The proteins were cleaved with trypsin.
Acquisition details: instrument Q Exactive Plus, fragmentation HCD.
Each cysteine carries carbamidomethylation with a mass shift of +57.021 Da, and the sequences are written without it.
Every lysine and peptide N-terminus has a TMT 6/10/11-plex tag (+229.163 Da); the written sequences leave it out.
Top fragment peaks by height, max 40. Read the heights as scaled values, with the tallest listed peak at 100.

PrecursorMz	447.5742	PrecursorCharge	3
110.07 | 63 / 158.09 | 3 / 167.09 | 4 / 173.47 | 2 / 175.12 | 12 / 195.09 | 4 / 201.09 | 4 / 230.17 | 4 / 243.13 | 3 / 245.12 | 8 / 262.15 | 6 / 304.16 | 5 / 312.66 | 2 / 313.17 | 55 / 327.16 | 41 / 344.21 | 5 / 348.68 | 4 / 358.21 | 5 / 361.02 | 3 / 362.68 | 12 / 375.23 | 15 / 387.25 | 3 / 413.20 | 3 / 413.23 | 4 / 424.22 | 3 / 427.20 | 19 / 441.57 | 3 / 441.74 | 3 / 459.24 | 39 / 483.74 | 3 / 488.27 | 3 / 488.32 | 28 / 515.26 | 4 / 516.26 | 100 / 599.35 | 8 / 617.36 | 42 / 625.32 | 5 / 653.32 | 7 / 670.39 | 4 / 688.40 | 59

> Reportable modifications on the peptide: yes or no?
Modified: yes (deamidation on N2).

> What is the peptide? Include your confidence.
NN[Deamidated]GHAEILSR
Reliability: secure, 99%
Runners-up: none

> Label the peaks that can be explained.
b3 516.26; imm. H 110.07; y6 688.40; y5 617.36; b4 2+ 327.16; b2 459.24; y4 488.32; b6 2+ 427.20; y3 375.23; y1 175.12; b5 2+ 362.68; y2-NH3 245.12; y5-H2O 599.35; b4 653.32; y2 262.15; y3-NH3 358.21; b1 344.21; a4 625.32; int. GH 195.09; int. GH-CO 167.09; int. AE 201.09; y7 2+ 413.23; y6-H2O 670.39; intact tag 230.17; y1-NH3 158.09; b7 2+ 483.74; a3 488.27; precursor-H2O 3+ 441.57; y8 2+ 441.74; int. EI 243.13

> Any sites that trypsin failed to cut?
Zero missed sites.

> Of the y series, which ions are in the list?
y1, y2, y3, y4, y5, y6, y7 and y8.